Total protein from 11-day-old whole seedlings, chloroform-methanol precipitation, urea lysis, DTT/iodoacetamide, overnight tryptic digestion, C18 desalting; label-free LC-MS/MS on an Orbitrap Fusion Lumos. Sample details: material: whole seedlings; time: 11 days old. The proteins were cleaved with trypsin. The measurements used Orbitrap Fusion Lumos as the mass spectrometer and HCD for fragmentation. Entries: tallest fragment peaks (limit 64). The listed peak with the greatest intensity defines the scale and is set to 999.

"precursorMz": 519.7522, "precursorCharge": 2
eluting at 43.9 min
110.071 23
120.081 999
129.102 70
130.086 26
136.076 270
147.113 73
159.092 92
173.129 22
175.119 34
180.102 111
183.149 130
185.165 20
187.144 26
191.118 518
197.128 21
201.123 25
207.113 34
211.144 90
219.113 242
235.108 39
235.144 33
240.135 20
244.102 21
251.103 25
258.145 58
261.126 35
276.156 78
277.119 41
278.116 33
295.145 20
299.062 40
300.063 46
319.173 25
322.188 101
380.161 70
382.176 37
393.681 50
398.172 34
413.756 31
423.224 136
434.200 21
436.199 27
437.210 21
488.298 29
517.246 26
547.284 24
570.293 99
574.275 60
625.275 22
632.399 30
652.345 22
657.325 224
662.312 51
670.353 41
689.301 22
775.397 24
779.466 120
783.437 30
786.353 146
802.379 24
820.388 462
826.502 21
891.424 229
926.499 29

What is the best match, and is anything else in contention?
FAYSFFEK
Estimated probability: 99%

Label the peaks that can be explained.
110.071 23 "?"
120.081 999 "imm(F)"
129.102 70 "y1-H2O"
130.086 26 "y1-NH3"
136.076 270 "imm(Y)"
147.113 73 "y1"
159.092 92 "?"
173.129 22 "?"
175.119 34 "?"
180.102 111 "?"
183.149 130 "?"
185.165 20 "?"
187.144 26 "?"
191.118 518 "a2"
197.128 21 "?"
201.123 25 "?"
207.113 34 "internal AY-CO"
211.144 90 "?"
219.113 242 "b2"
235.108 39 "internal AY"
235.144 33 "?"
240.135 20 "?"
244.102 21 "?"
251.103 25 "internal YS"
258.145 58 "y2-H2O"
261.126 35 "?"
276.156 78 "y2"
277.119 41 "internal FE"
278.116 33 "?"
295.145 20 "internal FF"
299.062 40 "?"
300.063 46 "?"
319.173 25 "?"
322.188 101 "?"
380.161 70 "internal YSF-H2O"
382.176 37 "b3"
393.681 50 "?"
398.172 34 "internal YSF"
413.756 31 "?"
423.224 136 "y3"
434.200 21 "?"
436.199 27 "?"
437.210 21 "y7-H2O^2+"
488.298 29 "?"
517.246 26 "?"
547.284 24 "?"
570.293 99 "y4"
574.275 60 "?"
625.275 22 "?"
632.399 30 "?"
652.345 22 "?"
657.325 224 "y5"
662.312 51 "?"
670.353 41 "?"
689.301 22 "?"
775.397 24 "?"
779.466 120 "?"
783.437 30 "?"
786.353 146 "?"
802.379 24 "y6-H2O"
820.388 462 "y6"
826.502 21 "?"
891.424 229 "y7"
926.499 29 "?"